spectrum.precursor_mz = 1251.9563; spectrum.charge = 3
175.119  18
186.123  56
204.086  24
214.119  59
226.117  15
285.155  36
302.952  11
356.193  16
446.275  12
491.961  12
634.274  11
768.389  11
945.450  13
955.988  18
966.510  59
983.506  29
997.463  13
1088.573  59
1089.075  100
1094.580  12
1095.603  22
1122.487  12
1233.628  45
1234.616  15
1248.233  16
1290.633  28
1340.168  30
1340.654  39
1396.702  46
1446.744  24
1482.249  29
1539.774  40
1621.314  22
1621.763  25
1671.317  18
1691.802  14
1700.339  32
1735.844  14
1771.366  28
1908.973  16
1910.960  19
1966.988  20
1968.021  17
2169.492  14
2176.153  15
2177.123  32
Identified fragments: y1 (175.119), y4 (446.275), y8 (966.510), y9 (1094.580), y16 (1908.973), y17(2+) (983.506), y19 (2176.153), y19(2+) (1088.573), y23(2+) (1290.633), y24(2+) (1340.168), y25(2+) (1396.702), y30(2+) (1671.317), b2 (214.119), b3 (285.155), b4 (356.193), a2 (186.123), GPA internal (226.117), y19(2+) iso1 (1089.075)
Sequence: NVAAGTYDAVIVDSSDPIGPAQELFEKPFFESIAR
Probability correct: 0.90
Other candidates: none
Modifications: none
Monoisotopic mass: 3752.8574 Da
Precursor mass error: -2.7 ppm
Share of listed intensity explained: 51%
Backbone bonds with an ion: 14 of 34
Measured neutral mass: 3752.847 Da
Residues the ladder does not order: N1-V2, T6-V10, D13-D16, P17-I18, P20-E26, P28-E31, S32-A34

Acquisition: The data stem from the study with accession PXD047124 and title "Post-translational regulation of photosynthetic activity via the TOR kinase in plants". Origin (species): Nicotiana benthamiana. Sample details: material: leaf; treatment: biotin labelling; time: 2 h; extract: streptavidin enrichment of biotinylated proteins. Proteolytic enzyme: trypsin. The instrument was Q Exactive, and the fragmentation method was HCD.